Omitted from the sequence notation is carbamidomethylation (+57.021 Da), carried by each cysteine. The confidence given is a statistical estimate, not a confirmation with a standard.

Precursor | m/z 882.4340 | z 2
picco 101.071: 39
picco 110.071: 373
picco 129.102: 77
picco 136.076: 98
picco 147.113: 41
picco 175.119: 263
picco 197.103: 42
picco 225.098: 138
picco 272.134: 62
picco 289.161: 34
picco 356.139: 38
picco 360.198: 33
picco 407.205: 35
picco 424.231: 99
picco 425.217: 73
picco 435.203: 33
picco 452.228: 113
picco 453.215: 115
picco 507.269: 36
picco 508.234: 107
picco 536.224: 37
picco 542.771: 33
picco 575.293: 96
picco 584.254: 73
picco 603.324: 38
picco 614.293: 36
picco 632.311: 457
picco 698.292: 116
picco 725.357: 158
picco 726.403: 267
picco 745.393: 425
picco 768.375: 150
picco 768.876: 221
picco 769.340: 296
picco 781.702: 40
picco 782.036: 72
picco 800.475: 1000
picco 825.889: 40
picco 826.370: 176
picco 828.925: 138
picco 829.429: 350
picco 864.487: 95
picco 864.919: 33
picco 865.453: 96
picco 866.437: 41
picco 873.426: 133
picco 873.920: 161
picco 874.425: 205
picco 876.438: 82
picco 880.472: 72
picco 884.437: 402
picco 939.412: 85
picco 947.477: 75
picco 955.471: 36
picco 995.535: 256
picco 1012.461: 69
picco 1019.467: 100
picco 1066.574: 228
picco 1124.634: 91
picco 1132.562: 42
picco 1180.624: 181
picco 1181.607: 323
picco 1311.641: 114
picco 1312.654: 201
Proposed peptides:
  LNSHMN[+0.9840]ALHLGSQANR - 55%
  LN[+0.9840]SHMNALHLGSQANR - 40%
From protein: Glucose-6-phosphate 1-dehydrogenase (G6PD, P11413)
Species: Homo sapiens
Observed mass: 1762.853 Da
Peak annotations, assuming the first: Q immonium = 101.071, H immonium = 110.071, y1+ = 175.119, int SH-CO = 197.103, int SH = 225.098, y2-NH3+ = 272.134, y2+ = 289.161, int SHM = 356.139, y3+ = 360.198, a4+ = 424.231, b4-NH3+ = 435.203, b4+ = 452.228, y5+ = 575.293, y6-H2O+ = 614.293, y6+ = 632.311, b6+ = 698.292, y13++ = 725.357, y7+ = 745.393, y14++ = 768.876, b7+ = 769.340, y15++ = 825.889, prec-H2O++ = 873.426, prec-NH3++ = 873.920, prec-NH3++ isotope = 874.425, y9+ = 995.535, b9+ = 1019.467, y10+ = 1066.574, b10+ = 1132.562, y11+ = 1181.607, y12+ = 1312.654

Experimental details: Organism: Homo sapiens. Sample conditions: run type: fraction series; strain: MHCC97H; material: cells; health: hepatocellular carcinoma; method: Q Exactive, data-dependent LC-MS/MS. Fragmentation | HCD.